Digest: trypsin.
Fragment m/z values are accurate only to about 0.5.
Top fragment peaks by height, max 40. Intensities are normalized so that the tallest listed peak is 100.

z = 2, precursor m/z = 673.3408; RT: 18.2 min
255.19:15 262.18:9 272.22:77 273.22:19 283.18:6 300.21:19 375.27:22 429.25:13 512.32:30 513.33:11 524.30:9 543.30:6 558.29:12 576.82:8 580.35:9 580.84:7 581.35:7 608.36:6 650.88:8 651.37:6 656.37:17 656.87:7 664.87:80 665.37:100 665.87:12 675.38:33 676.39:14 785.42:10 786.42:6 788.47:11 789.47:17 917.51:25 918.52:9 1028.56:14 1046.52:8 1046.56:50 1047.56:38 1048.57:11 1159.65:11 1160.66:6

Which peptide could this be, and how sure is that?
  WIEELYHLDK, secure, 99%

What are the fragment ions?
262.18: y2; 375.27: y3; 512.32: y4; 675.38: y5; 788.47: y6; 917.51: y7; 1046.56: y8; 1159.65: y9; 580.35: y9++; 300.21: b2; 429.25: b3; 558.29: b4; 1028.56: y8-H2O; 283.18: b2-NH3; 272.22: a2; 513.33: y4 13C; 676.39: y5 13C; 918.52: y7 13C; 1047.56: y8 13C; 1160.66: y9 13C

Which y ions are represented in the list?
y2, y3, y4, y5, y6, y7, y8 and y9.

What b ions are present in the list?
b2, b3 and b4.

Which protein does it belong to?
Uncharacterized vacuolar membrane protein YNL115C (YNL115C, P53925), residues 366 to 375.